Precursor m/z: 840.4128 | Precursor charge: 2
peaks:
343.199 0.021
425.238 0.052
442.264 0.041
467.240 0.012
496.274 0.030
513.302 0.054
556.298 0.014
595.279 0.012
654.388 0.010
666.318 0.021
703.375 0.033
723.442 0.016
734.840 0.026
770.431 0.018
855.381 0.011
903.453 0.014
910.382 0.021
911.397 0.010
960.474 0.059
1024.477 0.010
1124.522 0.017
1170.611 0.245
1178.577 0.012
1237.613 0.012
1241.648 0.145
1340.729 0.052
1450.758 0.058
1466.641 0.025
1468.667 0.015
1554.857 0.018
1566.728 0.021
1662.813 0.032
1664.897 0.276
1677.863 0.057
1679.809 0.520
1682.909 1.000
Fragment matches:
b5: 556.298
y4: 595.279
y5: 666.318
b6: 770.431
y7: 910.382
y8: 1124.522
y9: 1237.613
y12: 1566.728
precursor: 1679.809
First choice: IVDDLK(hib)DEAEQYR
ID confidence: tentative
Alternative assignments: none found

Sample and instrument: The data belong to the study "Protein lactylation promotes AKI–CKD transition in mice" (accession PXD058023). Biological source: Mus musculus. Proteolytic enzyme: trypsin. The data come from timsTOF Pro. Peaks come from MaxQuant's processed lists, in which most multiply charged fragments are given as 1+.